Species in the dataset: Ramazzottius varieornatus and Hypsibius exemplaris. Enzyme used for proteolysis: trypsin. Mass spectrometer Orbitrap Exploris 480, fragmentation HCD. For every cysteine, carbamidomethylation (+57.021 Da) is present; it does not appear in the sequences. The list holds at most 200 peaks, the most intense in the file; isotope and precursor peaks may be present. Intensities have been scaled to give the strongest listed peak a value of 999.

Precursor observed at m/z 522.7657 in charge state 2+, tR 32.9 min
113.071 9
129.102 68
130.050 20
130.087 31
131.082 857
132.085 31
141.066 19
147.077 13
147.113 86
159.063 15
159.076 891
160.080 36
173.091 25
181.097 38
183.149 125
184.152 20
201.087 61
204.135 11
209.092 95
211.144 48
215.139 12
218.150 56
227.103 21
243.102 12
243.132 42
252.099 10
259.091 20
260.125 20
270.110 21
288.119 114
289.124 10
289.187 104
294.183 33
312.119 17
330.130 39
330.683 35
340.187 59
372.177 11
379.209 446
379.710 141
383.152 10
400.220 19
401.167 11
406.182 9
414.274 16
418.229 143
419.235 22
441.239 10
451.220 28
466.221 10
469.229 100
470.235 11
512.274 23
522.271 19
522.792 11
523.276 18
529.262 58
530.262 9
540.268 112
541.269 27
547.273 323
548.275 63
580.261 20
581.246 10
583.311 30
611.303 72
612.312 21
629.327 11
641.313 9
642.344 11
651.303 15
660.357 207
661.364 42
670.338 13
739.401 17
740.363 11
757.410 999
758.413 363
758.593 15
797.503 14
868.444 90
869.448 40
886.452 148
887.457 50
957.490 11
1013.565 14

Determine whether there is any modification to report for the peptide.
None.

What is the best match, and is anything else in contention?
{"SAEPIEEAAK": "confident, 99%"}

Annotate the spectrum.
129.102,y1-H2O
130.087,y1-NH3
131.082,a2
132.085,a2 iso1
141.066,b2-H2O
147.113,y1
159.076,b2
160.080,b2 iso1
173.091,int AE-CO
183.149,int PI-CO
184.152,int PI-CO iso1
201.087,int AE
209.092,int EP-H2O
211.144,int PI
215.139,int IE-CO
218.150,y2
227.103,int EP
243.132,int IE
259.091,int EE
260.125,a3
270.110,b3-H2O
288.119,b3
289.124,b3 iso1
289.187,y3
312.119,int EEA-H2O
330.130,int EEA
330.683,y6 2+
340.187,int EPI
372.177,int IEE
379.209,y7 2+
379.710,y7 2+ iso1
400.220,y4-H2O
401.167,int EEAA
418.229,y4
419.235,y4 iso1
469.229,int EPIE
470.235,int EPIE iso1
529.262,y5-H2O
530.262,y5-H2O iso1
540.268,int PIEEA
541.269,int PIEEA iso1
547.273,y5
548.275,y5 iso1
611.303,int PIEEAA
612.312,int PIEEAA iso1
642.344,y6-H2O
660.357,y6
661.364,y6 iso1
739.401,y7-H2O
757.410,y7
758.413,y7 iso1
868.444,y8-H2O
869.448,y8-H2O iso1
886.452,y8
887.457,y8 iso1
957.490,y9

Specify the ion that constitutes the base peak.
It is y7 at m/z 757.410: the last 7 residues (PIEEAAK), charge 1+.